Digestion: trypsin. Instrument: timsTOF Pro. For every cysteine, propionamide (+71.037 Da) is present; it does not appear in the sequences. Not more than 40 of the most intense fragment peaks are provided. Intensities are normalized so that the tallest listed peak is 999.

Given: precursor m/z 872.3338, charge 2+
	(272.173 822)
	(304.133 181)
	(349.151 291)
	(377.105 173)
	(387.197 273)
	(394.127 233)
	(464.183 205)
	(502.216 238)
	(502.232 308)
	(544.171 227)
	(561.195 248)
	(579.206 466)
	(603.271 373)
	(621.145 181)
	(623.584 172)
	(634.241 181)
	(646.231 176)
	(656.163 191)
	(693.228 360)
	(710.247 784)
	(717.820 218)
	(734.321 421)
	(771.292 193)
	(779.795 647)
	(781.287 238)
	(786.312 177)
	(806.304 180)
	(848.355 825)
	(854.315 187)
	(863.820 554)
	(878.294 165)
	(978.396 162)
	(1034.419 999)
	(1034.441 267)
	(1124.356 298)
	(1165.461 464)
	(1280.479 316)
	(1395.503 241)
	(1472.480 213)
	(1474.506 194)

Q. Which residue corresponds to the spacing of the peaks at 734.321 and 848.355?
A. The gap is 114.034, which matches asparagine (N), residue mass 114.043.

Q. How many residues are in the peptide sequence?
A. 15 amino acid residues.

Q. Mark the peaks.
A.
- y2 +PR, 272.173
- y3 +D, 387.197
- y4 +D, 502.232
- y5 +T, 603.271
- y6 +M, 734.321
- y7 +N, 848.355
- y9 +GE, 1034.419
- y10 +M, 1165.461
- y11 +D, 1280.479
- y12 +D, 1395.503
- y13²⁺ +Y, 779.795
- b3 +GQY, 349.151
- b4 +D, 464.183
- b5 +D, 579.206
- b6 +M, 710.247
- b13, 1472.480
- y13-NH3²⁺, 771.292
- b5-H2O, 561.195
- b6-NH3, 693.228
- b8-H2O, 878.294
- b10-NH3, 1124.356
- precursor-NH3²⁺, 863.820
- internal YDD, 394.127

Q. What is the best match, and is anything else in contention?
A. GQYDDMGENMTDDPR
Estimated probability: 0.99
Also possible: nothing close

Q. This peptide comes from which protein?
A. Protein piccolo (PCLO, Q9Y6V0), residues 3421 to 3435.

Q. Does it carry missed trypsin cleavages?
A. No.

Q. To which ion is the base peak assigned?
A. Peak at m/z 1034.419, assigned y9: the last 9 residues (GENMTDDPR), charge 1+.

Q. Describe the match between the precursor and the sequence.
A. The calculated m/z comes out at 872.3329, for an error of +1.1 ppm.